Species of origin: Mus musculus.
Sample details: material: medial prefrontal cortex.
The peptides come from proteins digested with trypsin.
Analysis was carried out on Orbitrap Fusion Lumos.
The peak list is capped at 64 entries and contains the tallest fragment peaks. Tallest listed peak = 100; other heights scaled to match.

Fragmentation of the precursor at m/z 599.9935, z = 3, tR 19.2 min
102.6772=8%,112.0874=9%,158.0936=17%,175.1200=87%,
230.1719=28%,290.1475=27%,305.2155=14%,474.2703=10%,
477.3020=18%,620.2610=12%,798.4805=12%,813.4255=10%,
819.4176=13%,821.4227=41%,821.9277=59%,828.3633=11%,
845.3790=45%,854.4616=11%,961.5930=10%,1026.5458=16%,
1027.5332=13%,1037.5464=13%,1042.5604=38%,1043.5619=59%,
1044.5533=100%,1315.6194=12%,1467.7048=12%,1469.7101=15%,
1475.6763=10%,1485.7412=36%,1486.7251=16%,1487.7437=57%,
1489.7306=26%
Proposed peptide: (+304.21)-ESK(+304.21)PQGGSEDR
Probability: 90%
Mods: a TMTpro tag on the N-terminus and a TMTpro tag on K3
Calculated mass: 1796.9514 Da
Precursor error: +4.0 ppm
Share of listed intensity explained: 26%
What each peak is:
| m/z | ion |
|---|---|
| 175.1200 | y1 |
| 845.3790 | y8 |
| 290.1475 | y2 |
| 477.3020 | b3^2 |
| 158.0936 | y1-NH3 |
| 305.2155 | cleaved tag |
| 620.2610 | y6 |
| 112.0874 | R-NH3 immonium |